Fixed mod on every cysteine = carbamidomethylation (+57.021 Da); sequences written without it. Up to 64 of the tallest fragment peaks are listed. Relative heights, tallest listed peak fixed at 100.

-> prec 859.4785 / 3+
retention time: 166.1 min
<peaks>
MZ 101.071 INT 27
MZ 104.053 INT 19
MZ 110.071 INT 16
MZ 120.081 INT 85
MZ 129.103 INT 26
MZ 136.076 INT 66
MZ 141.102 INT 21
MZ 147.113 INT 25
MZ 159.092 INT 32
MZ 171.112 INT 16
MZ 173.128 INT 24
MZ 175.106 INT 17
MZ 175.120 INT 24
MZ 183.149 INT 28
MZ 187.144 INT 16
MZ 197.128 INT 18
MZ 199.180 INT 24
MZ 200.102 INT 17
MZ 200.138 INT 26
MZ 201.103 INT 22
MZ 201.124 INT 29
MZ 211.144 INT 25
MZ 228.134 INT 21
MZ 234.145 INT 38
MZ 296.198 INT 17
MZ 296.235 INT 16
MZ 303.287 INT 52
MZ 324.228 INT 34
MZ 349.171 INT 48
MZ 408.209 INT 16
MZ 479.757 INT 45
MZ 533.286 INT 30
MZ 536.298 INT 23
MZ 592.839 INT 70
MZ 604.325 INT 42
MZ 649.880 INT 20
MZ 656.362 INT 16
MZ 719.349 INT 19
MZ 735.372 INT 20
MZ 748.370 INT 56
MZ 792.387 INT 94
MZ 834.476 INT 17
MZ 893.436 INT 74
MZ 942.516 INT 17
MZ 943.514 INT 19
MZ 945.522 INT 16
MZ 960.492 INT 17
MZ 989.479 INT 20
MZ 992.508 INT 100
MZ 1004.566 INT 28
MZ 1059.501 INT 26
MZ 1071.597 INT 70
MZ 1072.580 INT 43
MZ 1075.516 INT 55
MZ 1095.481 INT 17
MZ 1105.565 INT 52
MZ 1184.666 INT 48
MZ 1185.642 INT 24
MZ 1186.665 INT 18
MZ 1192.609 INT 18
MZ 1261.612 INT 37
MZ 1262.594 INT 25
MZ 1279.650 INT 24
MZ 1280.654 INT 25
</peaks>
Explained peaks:
147.113: y1
234.145: y2
349.171: y3
533.286: y5
604.325: y6
735.372: y7
792.387: y8
893.436: y9
992.508: y10
1192.609: y12
1279.650: y13
748.370: b6
1071.597: b9
1184.666: b10
129.103: y1-H2O
197.128: b2-CH4SO
324.228: int(LPL)
101.071: Imm-Q
104.053: Imm-M
1280.654: y13 isotope
Potential peptides:
  M[Oxidation]LQM[Oxidation]LVLPLIISSLVTGMAALDSK, 99%
Mods: oxidation on M1 and oxidation on M4; Molecular formula: C114H202N26O34S3; Mass error: +3.8 ppm; Intensity explained: 40%

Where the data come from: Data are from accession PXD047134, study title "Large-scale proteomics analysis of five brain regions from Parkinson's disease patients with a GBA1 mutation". Taxon: Homo sapiens. Sample details: material: brain tissue; clinical group: idiopathic Parkinson's disease. Protein digestion was performed with trypsin. Instrument and fragmentation method: Q Exactive HF, HCD.